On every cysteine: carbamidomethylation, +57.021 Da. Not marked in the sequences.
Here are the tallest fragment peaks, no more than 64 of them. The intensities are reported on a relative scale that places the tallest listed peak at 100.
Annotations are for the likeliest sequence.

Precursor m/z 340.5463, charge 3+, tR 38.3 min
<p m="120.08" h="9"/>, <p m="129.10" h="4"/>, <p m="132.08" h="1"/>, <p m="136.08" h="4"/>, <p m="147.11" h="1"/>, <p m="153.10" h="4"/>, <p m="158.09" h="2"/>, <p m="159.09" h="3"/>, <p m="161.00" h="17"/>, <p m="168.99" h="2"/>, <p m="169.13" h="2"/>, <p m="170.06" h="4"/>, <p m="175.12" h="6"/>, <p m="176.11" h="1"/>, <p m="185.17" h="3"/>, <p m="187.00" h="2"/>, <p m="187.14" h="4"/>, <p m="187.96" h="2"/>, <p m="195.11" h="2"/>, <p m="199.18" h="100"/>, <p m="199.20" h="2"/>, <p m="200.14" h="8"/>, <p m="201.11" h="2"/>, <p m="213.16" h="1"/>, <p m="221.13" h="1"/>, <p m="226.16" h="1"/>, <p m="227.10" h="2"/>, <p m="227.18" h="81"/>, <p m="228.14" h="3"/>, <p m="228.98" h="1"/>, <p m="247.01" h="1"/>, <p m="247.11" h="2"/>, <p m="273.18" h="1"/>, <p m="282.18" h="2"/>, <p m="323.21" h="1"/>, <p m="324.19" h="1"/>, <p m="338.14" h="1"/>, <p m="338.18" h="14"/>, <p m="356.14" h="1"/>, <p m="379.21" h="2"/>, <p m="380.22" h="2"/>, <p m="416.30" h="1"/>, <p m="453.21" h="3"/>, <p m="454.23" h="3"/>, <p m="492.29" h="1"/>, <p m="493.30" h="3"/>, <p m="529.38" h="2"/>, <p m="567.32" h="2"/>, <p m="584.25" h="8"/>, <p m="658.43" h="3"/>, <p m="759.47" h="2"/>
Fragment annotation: 175.12 y1 +R; 416.30 y3 +LK; 529.38 y4 +L; 658.43 y5 +E; 759.47 y6 +T; 158.09 y1-NH3; 200.14 y3-NH3(2+); 120.08 F immonium
Peptide call: IFTELLKR - 90%
Modified residues: none
Theoretical neutral mass: 1018.6175 Da
Error: -0.4 ppm
Explained intensity: 10%
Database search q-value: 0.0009
Residues whose order the peaks leave open: I1-F2, L6-K7

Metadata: Recorded for this sample: organism: Metallosphaera javensis; material: whole cells; treatment: none (host monoculture). The peptides result from digestion with trypsin. Instrument and fragmentation method: Orbitrap Exploris 480, HCD.